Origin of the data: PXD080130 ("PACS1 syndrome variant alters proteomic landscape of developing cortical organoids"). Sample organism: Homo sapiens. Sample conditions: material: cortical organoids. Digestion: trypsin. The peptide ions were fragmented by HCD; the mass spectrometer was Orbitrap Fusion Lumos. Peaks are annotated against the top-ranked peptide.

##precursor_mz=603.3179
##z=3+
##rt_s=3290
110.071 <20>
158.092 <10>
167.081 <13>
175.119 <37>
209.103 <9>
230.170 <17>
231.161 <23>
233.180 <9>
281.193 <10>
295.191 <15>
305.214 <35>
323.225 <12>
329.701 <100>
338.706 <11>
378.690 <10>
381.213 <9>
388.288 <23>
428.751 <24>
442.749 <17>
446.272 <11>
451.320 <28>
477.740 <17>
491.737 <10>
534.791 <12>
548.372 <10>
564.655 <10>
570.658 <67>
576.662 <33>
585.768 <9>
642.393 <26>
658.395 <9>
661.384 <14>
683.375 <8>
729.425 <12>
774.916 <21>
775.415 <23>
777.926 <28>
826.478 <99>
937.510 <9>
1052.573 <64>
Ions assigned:
y1 175.12
y4 446.27
y6 642.39
y7 729.43
y8 826.48
y10 1052.57
b1++ 231.16
b2++ 295.19
b3++ 378.69
b5++ 491.74
y1-NH3 158.09
y9-H2O 937.51
b3-H3PO4 658.40
b3-H3PO4++ 329.70
b5-H3PO4++ 442.75
b7-H3PO4++ 534.79
b10-H3PO4++ 683.38
parent-H3PO4+++ 570.66
int PSPV 381.21
intact tag 305.21
Potential peptides: {"[+304.2071]-RQS[+79.9663]PEPSPVTLGR": "very strong, 99%"}
Theoretical neutral mass: 1806.9314 Da | Explained intensity: 63%